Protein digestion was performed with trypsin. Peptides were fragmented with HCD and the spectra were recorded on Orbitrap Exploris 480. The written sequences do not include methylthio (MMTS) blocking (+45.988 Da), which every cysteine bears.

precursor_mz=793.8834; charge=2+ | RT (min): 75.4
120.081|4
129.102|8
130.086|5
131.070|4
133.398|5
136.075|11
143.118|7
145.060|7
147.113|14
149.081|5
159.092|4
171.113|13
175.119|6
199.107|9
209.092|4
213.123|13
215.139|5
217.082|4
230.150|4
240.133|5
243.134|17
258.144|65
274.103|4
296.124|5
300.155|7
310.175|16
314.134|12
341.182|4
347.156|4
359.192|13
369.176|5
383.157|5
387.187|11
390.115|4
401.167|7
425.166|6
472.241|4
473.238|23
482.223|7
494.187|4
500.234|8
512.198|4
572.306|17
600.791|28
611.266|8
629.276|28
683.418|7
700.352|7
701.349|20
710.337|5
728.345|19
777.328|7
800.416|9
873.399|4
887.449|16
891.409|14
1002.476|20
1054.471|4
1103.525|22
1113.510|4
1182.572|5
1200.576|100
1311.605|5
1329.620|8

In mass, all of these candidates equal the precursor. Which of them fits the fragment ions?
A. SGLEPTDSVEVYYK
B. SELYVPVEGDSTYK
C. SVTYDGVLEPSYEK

A, which is SGLEPTDSVEVYYK. The matched b and y ions number 15 for A, 3 for B and 2 for C.

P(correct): 99%
Peak labels:
- y1 +K, 147.113
- y2 +Y, 310.175
- y3 +Y, 473.238
- y4 +V, 572.306
- y5 +E, 701.349
- y6 +V, 800.416
- y7 +S, 887.449
- y8 +D, 1002.476
- y9 +T, 1103.525
- y10 +P, 1200.576
- y10++, 600.791
- y11 +E, 1329.620
- b2 +SG, 145.060
- b3 +L, 258.144
- b4 +E, 387.187
- y1-H2O, 129.102
- y1-NH3, 130.086
- y10-H2O, 1182.572
- y11-H2O, 1311.605
- b3-H2O, 240.133
- b4-H2O, 369.176
- a3, 230.150
- a4, 359.192
- int GL-CO, 143.118
- int GL, 171.113
- int PT, 199.107
- int LE-CO, 215.139
- int TD, 217.082
- int LE, 243.134
- int PTD-H2O, 296.124
- int GLE, 300.155
- int PTD, 314.134
- int PTDS, 401.167
- int PTDSV, 500.234
- int PTDSVE, 629.276
- imm(Y), 136.075